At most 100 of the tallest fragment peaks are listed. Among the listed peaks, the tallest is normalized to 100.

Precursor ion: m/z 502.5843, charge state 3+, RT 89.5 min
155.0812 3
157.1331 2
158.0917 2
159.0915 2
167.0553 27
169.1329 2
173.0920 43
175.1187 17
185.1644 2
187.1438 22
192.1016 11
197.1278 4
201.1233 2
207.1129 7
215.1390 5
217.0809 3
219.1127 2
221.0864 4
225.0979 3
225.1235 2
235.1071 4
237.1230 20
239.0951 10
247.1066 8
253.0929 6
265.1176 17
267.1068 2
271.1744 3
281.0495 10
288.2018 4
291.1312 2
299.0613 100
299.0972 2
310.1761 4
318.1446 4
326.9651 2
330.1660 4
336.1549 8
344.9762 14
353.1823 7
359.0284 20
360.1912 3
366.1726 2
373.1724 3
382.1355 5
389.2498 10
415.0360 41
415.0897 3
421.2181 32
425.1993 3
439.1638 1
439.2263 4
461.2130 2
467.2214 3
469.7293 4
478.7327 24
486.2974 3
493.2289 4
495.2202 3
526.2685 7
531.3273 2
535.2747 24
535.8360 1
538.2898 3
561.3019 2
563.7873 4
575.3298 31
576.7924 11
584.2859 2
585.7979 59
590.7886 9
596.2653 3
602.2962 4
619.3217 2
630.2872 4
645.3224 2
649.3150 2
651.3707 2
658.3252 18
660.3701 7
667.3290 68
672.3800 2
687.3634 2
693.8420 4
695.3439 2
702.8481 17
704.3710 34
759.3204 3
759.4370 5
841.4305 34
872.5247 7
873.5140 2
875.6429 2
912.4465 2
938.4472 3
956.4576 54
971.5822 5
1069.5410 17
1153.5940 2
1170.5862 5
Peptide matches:
- TAYTIDHEWTIR | 0.99
Mods: none | Chemical formula: C68H100N18O21 | Theoretical neutral mass: 1504.7310 Da | Precursor mass error: +0.0 ppm | Backbone bonds with an ion: 11 of 11 | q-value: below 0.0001 | From protein: Ribonucleoside-diphosphate reductase subunit alpha (nrdA, O66503) | Location: 727-738 | Protein's organism: Aquifex aeolicus | Measured neutral mass: 1504.731 Da | Residues whose order the peaks leave open: none
Fragment matches: 175.1187 is y1 | 288.2018 is y2 | 389.2498 is y3 | 575.3298 is y4 | 704.3710 is y5 | 841.4305 is y6 | 421.2181 is y6^2 | 956.4576 is y7 | 478.7327 is y7^2 | 1069.5410 is y8 | 535.2747 is y8^2 | 1170.5862 is y9 | 585.7979 is y9^2 | 667.3290 is y10^2 | 702.8481 is y11^2 | 173.0920 is b2 | 336.1549 is b3 | 158.0917 is y1-NH3 | 271.1744 is y2-NH3 | 938.4472 is y7-H2O | 469.7293 is y7-H2O^2 | 526.2685 is y8-H2O^2 | 576.7924 is y9-H2O^2 | 658.3252 is y10-H2O^2 | 693.8420 is y11-H2O^2 | 155.0812 is b2-H2O | 318.1446 is b3-H2O | 187.1438 is internal-TI-CO | 197.1278 is internal-TI-H2O | 207.1129 is internal-AY-CO | 215.1390 is internal-TI | 225.0979 is internal-DH-CO | 235.1071 is internal-AY | 237.1230 is internal-YT-CO | 247.1066 is internal-YT-H2O | 253.0929 is internal-DH | 265.1176 is internal-YT | 267.1068 is internal-HE | 330.1660 is internal-TID | 382.1355 is internal-DHE | 467.2214 is internal-TIDH | 493.2289 is internal-YTID | 495.2202 is internal-IDHE | 159.0915 is W immonium
Likely interfering peptide: YGSEVVLVEIKDR, charge 3, m/z 502.94; its peaks: 531.3273 is y4 | 660.3701 is y5 | 759.4370 is y6 | 872.5247 is y7 | 971.5822 is y8

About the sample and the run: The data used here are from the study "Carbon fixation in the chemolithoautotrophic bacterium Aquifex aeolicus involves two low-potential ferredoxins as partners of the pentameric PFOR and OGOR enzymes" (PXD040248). Material from Aquifex aeolicus was analysed. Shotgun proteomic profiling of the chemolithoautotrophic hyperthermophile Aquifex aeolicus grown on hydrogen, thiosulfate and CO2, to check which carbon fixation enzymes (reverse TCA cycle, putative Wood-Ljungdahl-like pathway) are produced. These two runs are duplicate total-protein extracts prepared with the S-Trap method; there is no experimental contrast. Recorded for this sample: strain: VF5; material: cells; medium: SME mineral medium with H2/CO2 and thiosulfate; time: late exponential phase; extract: soluble fraction. Digested with trypsin. Run on Q Exactive, fragmented with HCD.